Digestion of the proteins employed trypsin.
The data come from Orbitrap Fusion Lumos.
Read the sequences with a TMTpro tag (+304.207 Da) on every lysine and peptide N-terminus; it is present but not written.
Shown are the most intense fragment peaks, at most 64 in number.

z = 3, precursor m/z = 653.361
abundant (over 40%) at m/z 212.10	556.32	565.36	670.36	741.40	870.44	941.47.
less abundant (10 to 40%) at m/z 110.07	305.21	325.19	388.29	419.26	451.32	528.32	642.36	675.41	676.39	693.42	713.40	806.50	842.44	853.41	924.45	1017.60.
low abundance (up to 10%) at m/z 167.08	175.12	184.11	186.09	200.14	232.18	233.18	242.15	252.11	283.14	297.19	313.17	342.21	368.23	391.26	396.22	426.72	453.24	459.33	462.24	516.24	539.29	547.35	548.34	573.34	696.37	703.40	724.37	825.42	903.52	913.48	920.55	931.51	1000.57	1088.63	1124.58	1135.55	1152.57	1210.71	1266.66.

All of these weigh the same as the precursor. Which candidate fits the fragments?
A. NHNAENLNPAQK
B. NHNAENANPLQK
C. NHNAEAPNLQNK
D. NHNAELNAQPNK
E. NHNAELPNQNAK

Answer: C
Matches (b and y ions) = 7 for A, 7 for B, 14 for C, 8 for D and 7 for E.

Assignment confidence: secure
Identified fragments: 451.32 (y1), 565.36 (y2), 693.42 (y3), 806.50 (y4), 920.55 (y5), 1017.60 (y6), 1088.63 (y7), 419.26 (b1), 556.32 (b2), 670.36 (b3), 741.40 (b4), 870.44 (b5), 941.47 (b6), 1152.57 (b8), 547.35 (y2-18), 548.34 (y2-17), 675.41 (y3-18), 676.39 (y3-17), 903.52 (y5-17), 1000.57 (y6-17), 539.29 (b2-17), 724.37 (b4-17), 853.41 (b5-17), 426.72 (b5-18^2), 924.45 (b6-17), 462.24 (b6-18^2), 1135.55 (b8-17), 391.26 (a1), 528.32 (a2), 642.36 (a3), 713.40 (a4), 842.44 (a5), 913.48 (a6), 1124.58 (a8), 184.11 (internal-PN-28), 186.09 (internal-NA), 212.10 (internal-PN), 242.15 (internal-LQ), 252.11 (internal-HN), 283.14 (internal-APN), 325.19 (internal-PNL), 396.22 (internal-APNL), 453.24 (internal-PNLQ), 110.07 (imm(H)), 305.21 (whole tag)